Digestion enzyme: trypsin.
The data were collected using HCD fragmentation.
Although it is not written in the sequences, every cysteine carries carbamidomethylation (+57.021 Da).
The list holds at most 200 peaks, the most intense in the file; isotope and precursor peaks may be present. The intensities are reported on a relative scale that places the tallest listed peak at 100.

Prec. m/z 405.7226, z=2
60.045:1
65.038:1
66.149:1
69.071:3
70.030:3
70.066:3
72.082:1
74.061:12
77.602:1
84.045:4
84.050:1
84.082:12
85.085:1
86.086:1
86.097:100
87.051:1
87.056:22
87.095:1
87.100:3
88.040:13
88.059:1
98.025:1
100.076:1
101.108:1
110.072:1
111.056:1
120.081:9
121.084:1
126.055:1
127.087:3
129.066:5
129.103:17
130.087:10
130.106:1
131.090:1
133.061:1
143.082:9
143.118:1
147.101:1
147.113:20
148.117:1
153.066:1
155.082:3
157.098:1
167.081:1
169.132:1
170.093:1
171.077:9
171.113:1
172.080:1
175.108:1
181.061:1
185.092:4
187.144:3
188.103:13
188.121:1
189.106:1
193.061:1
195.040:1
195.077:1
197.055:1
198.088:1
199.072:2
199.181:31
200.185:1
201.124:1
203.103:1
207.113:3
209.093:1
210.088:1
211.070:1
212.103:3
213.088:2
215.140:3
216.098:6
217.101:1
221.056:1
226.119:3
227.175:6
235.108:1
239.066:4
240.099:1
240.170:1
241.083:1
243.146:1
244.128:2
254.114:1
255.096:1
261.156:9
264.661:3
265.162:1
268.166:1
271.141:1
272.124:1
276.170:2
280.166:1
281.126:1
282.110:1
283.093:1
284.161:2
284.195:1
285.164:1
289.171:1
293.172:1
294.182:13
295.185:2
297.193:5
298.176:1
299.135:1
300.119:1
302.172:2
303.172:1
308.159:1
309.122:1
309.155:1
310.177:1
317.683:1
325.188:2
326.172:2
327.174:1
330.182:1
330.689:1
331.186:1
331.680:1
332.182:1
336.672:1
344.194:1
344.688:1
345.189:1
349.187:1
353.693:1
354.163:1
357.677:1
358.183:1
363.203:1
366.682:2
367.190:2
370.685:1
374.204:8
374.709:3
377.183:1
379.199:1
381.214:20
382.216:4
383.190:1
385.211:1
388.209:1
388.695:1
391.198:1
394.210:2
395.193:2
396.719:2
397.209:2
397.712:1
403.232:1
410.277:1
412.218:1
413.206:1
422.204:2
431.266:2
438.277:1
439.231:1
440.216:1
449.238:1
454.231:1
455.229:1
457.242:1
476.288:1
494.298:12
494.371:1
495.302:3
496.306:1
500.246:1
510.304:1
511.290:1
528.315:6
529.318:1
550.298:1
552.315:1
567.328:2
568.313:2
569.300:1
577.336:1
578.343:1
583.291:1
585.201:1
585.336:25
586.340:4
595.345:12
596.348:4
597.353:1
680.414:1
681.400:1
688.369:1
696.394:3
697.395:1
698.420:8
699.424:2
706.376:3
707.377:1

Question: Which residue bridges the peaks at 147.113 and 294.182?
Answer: With a residue mass of 147.068, phenylalanine (F) matches the gap of 147.069.

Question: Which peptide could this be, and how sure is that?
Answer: NTTLSFK (confidence 0.99)

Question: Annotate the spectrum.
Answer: 60.045 = immonium S; 74.061 = immonium T; 84.082 = immonium K-NH3; 85.085 = immonium K-NH3 iso1; 86.097 = immonium L/I; 87.056 = a1; 101.108 = immonium K; 120.081 = immonium F; 121.084 = immonium F iso1; 129.103 = y1-H2O; 130.087 = y1-NH3; 130.106 = y1-H2O iso1; 131.090 = y1-NH3 iso1; 147.113 = y1; 148.117 = y1 iso1; 175.108 = internal TT-CO; 185.092 = internal TT-H2O; 187.144 = internal TL-CO; 188.103 = a2; 189.106 = a2 iso1; 198.088 = b2-H2O; 199.072 = b2-NH3; 201.124 = internal LS; 203.103 = internal TT; 207.113 = internal SF-CO; 215.140 = internal TL; 216.098 = b2; 217.101 = b2 iso1; 235.108 = internal SF; 276.170 = y2-H2O; 284.161 = internal TLS-H2O; 285.164 = internal TLS-H2O iso1; 289.171 = y5-H2O 2+; 294.182 = y2; 295.185 = y2 iso1; 298.176 = y5 2+; 299.135 = b3-H2O; 300.119 = b3-NH3; 302.172 = internal TLS; 303.172 = internal TLS iso1; 363.203 = y3-H2O; 381.214 = y3; 382.216 = y3 iso1; 396.719 = parent-H2O 2+; 397.209 = parent-NH3 2+; 397.712 = parent-NH3 2+ iso1; 412.218 = b4-H2O; 413.206 = b4-NH3; 449.238 = internal TLSF; 476.288 = y4-H2O; 494.298 = y4; 495.302 = y4 iso1; 496.306 = y4 iso2; 577.336 = y5-H2O; 578.343 = y5-H2O iso1; 595.345 = y5; 596.348 = y5 iso1; 597.353 = y5 iso2; 696.394 = y6; 697.395 = y6 iso1
Probably co-isolated: ILGPGLNK [z=2] - 227.175 = b2; 261.156 = y2; 284.195 = b3; 528.315 = y5; 585.336 = y6; 698.420 = y7